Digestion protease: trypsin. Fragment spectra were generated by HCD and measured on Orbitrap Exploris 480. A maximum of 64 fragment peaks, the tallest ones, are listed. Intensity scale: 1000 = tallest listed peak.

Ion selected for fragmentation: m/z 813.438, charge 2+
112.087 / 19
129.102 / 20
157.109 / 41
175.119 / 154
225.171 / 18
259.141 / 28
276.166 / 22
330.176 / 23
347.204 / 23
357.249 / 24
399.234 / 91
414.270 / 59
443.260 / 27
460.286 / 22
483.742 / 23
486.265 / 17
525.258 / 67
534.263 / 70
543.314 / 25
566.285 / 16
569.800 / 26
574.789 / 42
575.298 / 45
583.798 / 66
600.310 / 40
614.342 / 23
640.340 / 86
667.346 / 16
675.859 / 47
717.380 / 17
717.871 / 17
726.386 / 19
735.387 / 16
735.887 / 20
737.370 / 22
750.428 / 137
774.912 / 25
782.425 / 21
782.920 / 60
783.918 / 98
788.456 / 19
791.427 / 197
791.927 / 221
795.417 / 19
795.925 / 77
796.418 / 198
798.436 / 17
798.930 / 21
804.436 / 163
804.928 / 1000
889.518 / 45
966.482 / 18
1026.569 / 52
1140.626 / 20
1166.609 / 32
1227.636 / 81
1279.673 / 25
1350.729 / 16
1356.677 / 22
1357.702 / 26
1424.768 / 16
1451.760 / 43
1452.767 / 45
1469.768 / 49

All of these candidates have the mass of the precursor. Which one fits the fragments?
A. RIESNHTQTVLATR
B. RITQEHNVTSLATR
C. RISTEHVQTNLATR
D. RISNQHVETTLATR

A fits best. Matched ions (b and y): 24 for A, 15 for B, 15 for C and 16 for D.

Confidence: very high, 99%
Marked peaks: 112.087 immonium R-NH3; 157.109 y1-H2O; 175.119 y1; 259.141 y2-NH3; 276.166 y2; 330.176 y3-NH3; 347.204 y3; 399.234 b3; 443.260 y4-NH3; 460.286 y4; 483.742 b8²⁺; 486.265 b4; 525.258 b9-H2O²⁺; 534.263 b9²⁺; 574.789 b10-H2O²⁺; 583.798 b10²⁺; 600.310 b5; 640.340 b11²⁺; 667.346 b12-NH3²⁺; 675.859 b12²⁺; 717.380 b13-H2O²⁺; 717.871 b13-NH3²⁺; 726.386 b13²⁺; 735.387 y13²⁺; 735.887 y13²⁺ 13C; 737.370 b6; 788.456 y7; 804.436 parent-H2O²⁺; 804.928 parent-NH3²⁺; 889.518 y8; 966.482 b8; 1026.569 y9; 1227.636 y11; 1279.673 b11; 1356.677 y12; 1451.760 b13; 1452.767 b13 13C; 1469.768 y13